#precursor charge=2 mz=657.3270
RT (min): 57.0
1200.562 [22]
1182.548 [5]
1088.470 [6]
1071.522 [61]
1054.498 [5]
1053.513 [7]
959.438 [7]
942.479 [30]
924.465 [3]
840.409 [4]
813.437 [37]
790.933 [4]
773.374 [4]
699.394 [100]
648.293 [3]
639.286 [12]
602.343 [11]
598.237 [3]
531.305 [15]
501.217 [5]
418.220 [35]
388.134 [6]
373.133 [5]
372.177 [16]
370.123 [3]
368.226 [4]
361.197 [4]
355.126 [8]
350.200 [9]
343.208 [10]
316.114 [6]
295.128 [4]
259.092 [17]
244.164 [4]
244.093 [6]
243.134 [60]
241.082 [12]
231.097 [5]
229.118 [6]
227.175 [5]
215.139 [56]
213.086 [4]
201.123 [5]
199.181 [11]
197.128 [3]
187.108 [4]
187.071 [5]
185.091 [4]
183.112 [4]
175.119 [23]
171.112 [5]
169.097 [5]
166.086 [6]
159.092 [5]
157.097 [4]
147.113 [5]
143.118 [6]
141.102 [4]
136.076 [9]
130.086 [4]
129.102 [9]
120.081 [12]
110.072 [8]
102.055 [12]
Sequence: IEEENPALGWR, confident
Modified residues: none
Intensity explained: 78%
Cleavages seen: 10 of 10
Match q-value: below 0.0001
Stretches of unproven order: none
Peaks accounted for: 102.06: Imm-E | 141.10: internal-PA-CO | 143.12: internal-LG-CO | 159.09: Imm-W | 169.10: internal-PA | 171.11: internal-LG | 175.12: y1 | 215.14: a2 | 231.10: internal-EE-CO | 241.08: internal-EE-H2O | 243.13: b2 | 244.09: internal-EN | 259.09: internal-EE | 350.20: y6 2+ | 355.13: internal-EEN-H2O | 361.20: y2 | 370.12: internal-EEE-H2O | 372.18: b3 | 373.13: internal-EEN | 388.13: internal-EEE | 418.22: y3 | 501.22: b4 | 531.31: y4 | 598.24: b5-NH3 | 602.34: y5 | 699.39: y6 | 813.44: y7 | 924.47: y8-H2O | 942.48: y8 | 1053.51: y9-H2O | 1054.50: y9-NH3 | 1071.52: y9 | 1182.55: y10-H2O | 1200.56: y10

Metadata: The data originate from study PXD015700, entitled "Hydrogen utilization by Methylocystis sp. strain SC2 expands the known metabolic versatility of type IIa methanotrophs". The sample was obtained from Methylocystis hydrogenophila. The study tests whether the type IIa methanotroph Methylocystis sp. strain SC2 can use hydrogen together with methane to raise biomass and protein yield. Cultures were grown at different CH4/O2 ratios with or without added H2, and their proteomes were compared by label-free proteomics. Recorded for this sample: strain: SC2; material: cells. The protein sample was treated with trypsin for digestion. The spectra were recorded on Q Exactive.